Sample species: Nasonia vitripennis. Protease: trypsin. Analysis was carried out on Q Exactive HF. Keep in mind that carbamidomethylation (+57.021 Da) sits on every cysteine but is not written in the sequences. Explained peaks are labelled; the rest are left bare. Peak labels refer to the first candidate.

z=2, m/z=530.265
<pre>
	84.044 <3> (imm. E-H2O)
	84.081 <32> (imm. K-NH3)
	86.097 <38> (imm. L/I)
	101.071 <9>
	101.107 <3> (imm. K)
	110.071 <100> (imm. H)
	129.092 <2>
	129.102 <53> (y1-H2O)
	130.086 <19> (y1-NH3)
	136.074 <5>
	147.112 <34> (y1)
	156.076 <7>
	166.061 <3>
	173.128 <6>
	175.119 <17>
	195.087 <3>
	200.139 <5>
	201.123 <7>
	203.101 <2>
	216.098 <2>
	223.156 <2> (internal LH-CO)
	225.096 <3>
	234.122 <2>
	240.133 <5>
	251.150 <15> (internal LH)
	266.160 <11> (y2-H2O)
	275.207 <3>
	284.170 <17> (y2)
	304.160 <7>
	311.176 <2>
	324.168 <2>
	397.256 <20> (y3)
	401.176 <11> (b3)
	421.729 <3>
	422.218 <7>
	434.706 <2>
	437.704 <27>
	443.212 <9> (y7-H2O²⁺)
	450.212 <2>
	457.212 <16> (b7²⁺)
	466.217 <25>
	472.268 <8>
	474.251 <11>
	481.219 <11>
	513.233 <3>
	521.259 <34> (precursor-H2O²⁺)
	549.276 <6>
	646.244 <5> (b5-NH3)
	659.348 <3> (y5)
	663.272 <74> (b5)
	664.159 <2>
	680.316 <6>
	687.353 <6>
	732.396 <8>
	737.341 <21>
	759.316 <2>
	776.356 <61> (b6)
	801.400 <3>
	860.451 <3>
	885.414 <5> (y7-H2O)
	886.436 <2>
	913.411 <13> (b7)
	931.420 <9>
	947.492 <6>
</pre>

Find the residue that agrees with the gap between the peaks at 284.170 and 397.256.
The gap amounts to 113.086; the matching residue is leucine or isoleucine (L/I) at residue mass 113.084.

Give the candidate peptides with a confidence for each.
REDFDLHK, probability 98%
Probable second peptide in the scan: VSHGMVGMSR, 2+, precursor 530.75. Ions: 175.119 y1, 324.168 b3, 450.212 y4, 549.276 y5, 680.316 y6, 737.341 y7